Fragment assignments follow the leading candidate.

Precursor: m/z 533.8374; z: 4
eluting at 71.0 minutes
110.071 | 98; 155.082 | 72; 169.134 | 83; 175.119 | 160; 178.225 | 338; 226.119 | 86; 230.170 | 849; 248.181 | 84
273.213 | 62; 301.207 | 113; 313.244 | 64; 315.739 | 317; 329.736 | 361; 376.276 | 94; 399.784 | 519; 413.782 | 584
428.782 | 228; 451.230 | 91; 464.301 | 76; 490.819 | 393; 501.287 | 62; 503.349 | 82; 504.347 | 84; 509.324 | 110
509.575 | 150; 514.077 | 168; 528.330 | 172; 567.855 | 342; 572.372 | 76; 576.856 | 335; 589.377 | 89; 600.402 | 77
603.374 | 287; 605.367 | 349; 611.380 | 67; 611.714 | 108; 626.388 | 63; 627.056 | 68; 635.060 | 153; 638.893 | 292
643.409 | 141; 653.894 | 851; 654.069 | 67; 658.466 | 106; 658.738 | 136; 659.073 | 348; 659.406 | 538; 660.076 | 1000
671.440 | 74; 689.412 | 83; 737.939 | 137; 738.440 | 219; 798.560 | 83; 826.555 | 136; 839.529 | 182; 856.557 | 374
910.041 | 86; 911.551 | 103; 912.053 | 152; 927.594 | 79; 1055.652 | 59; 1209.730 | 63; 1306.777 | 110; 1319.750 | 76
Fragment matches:
* 175.119 = y1
* 856.557 = y6
* 428.782 = y6++
* 927.594 = y7
* 464.301 = y7++
* 1055.652 = y9
* 528.330 = y9++
* 576.856 = y10++
* 1209.730 = y11
* 605.367 = y11++
* 1306.777 = y12
* 653.894 = y12++
* 689.412 = y13++
* 737.939 = y14++
* 611.380 = y15+++
* 301.207 = b1
* 658.466 = b2
* 329.736 = b2++
* 826.555 = b4
* 413.782 = b4++
* 490.819 = b6++
* 567.855 = b8++
* 603.374 = b9++
* 638.893 = b10++
* 572.372 = y3-NH3
* 643.409 = y4-NH3
* 839.529 = y6-NH3
* 273.213 = a1
* 798.560 = a4
* 155.082 = internal PG
* 226.119 = internal APG
* 451.230 = internal PGPGAA
* 230.170 = intact tag
* 611.714 = y15+++ iso1
* 738.440 = y14++ iso1
Rank 1: (tmt)-AK(tmt)PAPGPGAAPVAGK(tmt)R (very strong)
Elemental formula: C88[13C]12H169N24[15N]3O23
Precursor error: +0.3 ppm
Intensity explained: 59%
Bond coverage: 11 of 15
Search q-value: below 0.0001
Protein's organism: Mus musculus
Observed mass: 2131.320 Da
Order not shown by the fragments: P11-K15

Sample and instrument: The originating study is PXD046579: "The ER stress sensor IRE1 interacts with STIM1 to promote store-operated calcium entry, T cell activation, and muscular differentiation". Origin (species): Mus musculus. Phosphoproteomic comparison of IRE1 knockout mouse embryonic fibroblasts with knockout cells re-expressing HA-tagged IRE1, grown in 25 mM glucose medium. Biological replicates of both genotypes were TMT-labelled, pooled and analysed in a single multiplexed run after phosphopeptide enrichment. Sample conditions: strain: mouse embryonic fibroblasts; material: cells; medium: 25 mM glucose medium; extract: Fe-NTA phosphopeptide enrichment; mixed genotypes: IRE1 knockout and IRE1 knockout with IRE1-HA re-expression. The protease used was trypsin. The instrument in this experiment was Orbitrap Fusion Lumos; ions were fragmented by HCD.